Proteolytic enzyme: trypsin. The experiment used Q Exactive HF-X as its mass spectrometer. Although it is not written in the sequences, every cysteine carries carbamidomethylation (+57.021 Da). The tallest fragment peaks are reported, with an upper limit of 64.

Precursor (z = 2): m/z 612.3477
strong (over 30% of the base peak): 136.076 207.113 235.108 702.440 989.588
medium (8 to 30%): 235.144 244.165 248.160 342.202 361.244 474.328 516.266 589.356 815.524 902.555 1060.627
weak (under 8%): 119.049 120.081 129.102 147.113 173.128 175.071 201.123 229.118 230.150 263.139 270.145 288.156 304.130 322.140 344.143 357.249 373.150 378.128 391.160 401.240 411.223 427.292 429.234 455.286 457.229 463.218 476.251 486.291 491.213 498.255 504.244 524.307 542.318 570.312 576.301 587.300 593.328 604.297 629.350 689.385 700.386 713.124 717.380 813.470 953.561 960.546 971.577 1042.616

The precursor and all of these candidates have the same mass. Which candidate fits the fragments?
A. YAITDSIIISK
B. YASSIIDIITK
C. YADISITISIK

B fits best.

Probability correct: 0.99
Explained peaks: [(147.113, "y1"), (248.160, "y2"), (361.244, "y3"), (474.328, "y4"), (589.356, "y5"), (702.440, "y6"), (815.524, "y7"), (902.555, "y8"), (989.588, "y9"), (1060.627, "y10"), (235.108, "b2"), (322.140, "b3"), (129.102, "y1-H2O"), (230.150, "y2-H2O"), (971.577, "y9-H2O"), (486.291, "y9-H2O 2+"), (1042.616, "y10-H2O"), (304.130, "b3-H2O"), (391.160, "b4-H2O"), (504.244, "b5-H2O"), (207.113, "a2"), (173.128, "int. SI-CO"), (175.071, "int. SS"), (201.123, "int. SI"), (229.118, "int. ID"), (270.145, "int. SSI-H2O"), (288.156, "int. SSI"), (342.202, "int. IID"), (401.240, "int. SSII"), (429.234, "int. SIID"), (455.286, "int. IIDI"), (136.076, "Imm-Y")]